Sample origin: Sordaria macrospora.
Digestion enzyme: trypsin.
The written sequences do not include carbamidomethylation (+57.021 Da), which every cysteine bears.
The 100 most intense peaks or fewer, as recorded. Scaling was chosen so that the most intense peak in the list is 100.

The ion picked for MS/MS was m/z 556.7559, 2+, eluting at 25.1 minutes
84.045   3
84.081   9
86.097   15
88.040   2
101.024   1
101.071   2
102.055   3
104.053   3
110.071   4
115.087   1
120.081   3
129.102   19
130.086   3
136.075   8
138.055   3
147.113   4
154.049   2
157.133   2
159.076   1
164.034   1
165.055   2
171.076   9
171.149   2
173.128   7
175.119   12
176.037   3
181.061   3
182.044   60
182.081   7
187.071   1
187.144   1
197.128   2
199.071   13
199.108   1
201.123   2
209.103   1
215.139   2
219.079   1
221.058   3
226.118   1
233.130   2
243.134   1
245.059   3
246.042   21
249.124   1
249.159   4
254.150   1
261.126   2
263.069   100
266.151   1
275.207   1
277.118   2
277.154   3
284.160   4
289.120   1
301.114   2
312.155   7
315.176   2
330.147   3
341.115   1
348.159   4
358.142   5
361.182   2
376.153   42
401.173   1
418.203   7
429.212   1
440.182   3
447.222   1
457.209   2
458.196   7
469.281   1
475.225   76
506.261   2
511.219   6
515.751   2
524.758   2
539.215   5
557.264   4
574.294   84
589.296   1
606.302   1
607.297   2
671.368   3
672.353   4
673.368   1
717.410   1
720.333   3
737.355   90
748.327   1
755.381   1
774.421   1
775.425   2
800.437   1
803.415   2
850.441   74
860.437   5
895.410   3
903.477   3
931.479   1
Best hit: DM(ox)LYVGGGER (confidence 99%)
Modified residues: oxidation on M2 | Molecular formula: C46H73N13O17S | Calculated mass: 1111.4968 Da | Backbone bonds with an ion: 7 of 9 | Stretches of unproven order: D1-M2, G8-E9
Peak assignments: 263.069 b2, 737.355 y7, 574.294 y6, 475.225 y5, 850.441 y8, 376.153 b3, 86.097 immonium L/I, 199.071 b2-CH4SO, 175.119 y1, 136.075 immonium Y, 458.196 y5-NH3, 418.203 y4, 312.155 b3-CH4SO, 511.219 a4, 539.215 b4, 358.142 b3-H2O, 348.159 a3, 249.159 internal-LY-CO, 104.053 immonium M, 102.055 immonium E, 245.059 b2-H2O, 84.045 immonium E-H2O, 720.333 y7-NH3, 277.154 internal-LY, 361.182 y3, 261.126 internal-M(ox)L, 524.758 precursor-CH4SO^2+, 88.040 a1, 457.209 y5-H2O, 301.114 internal-GGGE, 233.130 internal-M(ox)L-CO, 187.071 internal-GE, 159.076 internal-GE-CO, 401.173 y4-NH3